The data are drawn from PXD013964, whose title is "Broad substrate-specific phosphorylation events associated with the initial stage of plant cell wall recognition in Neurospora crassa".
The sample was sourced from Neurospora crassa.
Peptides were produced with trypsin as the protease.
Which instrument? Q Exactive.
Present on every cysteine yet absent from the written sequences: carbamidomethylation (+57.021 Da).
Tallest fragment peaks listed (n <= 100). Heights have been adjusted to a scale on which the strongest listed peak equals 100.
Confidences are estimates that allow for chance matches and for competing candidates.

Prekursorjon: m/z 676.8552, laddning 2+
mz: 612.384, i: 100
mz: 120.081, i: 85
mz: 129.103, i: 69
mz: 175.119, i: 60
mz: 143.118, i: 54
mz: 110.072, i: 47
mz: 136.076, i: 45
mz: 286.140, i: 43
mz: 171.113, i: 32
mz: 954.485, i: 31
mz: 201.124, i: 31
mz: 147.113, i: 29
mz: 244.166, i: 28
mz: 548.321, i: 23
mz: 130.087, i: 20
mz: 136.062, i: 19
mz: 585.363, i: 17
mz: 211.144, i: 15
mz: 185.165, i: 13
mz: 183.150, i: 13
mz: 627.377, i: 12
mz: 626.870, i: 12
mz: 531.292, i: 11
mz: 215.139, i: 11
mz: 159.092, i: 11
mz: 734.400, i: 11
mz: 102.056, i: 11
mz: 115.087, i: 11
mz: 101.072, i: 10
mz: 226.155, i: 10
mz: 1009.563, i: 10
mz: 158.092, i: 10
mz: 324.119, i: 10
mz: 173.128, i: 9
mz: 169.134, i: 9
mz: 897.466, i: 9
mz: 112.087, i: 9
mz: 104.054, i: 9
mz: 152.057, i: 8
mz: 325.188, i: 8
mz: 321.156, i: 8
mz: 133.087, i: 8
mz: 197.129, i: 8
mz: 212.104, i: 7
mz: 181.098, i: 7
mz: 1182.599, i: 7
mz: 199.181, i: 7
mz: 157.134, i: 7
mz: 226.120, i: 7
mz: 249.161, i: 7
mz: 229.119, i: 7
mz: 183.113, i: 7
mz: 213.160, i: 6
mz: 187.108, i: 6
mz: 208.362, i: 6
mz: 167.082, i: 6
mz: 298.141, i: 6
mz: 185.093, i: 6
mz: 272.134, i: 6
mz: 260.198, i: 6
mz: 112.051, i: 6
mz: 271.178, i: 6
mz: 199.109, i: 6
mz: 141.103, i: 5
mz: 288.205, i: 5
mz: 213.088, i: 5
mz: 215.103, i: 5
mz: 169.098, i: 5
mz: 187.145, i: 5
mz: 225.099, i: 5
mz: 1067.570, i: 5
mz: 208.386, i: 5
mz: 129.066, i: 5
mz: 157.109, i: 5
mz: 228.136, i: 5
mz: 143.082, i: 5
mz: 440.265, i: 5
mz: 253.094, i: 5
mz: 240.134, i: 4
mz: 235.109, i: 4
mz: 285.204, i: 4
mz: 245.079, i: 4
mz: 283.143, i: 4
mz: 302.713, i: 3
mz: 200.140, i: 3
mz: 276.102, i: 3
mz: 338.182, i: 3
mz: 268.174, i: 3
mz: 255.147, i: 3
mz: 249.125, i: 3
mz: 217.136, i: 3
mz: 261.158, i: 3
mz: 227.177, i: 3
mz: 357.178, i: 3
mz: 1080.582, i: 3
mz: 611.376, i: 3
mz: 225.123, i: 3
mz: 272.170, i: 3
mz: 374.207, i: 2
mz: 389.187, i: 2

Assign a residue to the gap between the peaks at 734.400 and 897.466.
A difference of 163.066 is observed; it matches tyrosine (Y), residue mass 163.063.

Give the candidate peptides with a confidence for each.
AVDIGYWPLYR
P(correct): 0.99
Could also be: none

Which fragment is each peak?
175.119 is y1 | 338.182 is y2 | 548.321 is y4 | 734.400 is y5 | 897.466 is y6 | 954.485 is y7 | 1067.570 is y8 | 1182.599 is y9 | 171.113 is b2 | 286.140 is b3 | 157.109 is y1-18 | 158.092 is y1-17 | 321.156 is y2-17 | 531.292 is y4-17 | 143.118 is a2 | 374.207 is internal PLY | 112.087 is Imm-R-17 | 136.076 is Imm-Y | 159.092 is Imm-W

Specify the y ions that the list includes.
y1, y2, y4, y5, y6, y7, y8 and y9.

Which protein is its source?
Sulfite reductase [NADPH] subunit beta (cys-4, Q7S8U6), residues 709 to 719.

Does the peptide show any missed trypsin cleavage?
It has none.

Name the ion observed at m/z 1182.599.
The peak at m/z 1182.599 is y9: the last 9 residues (DIGYWPLYR), charge 1+.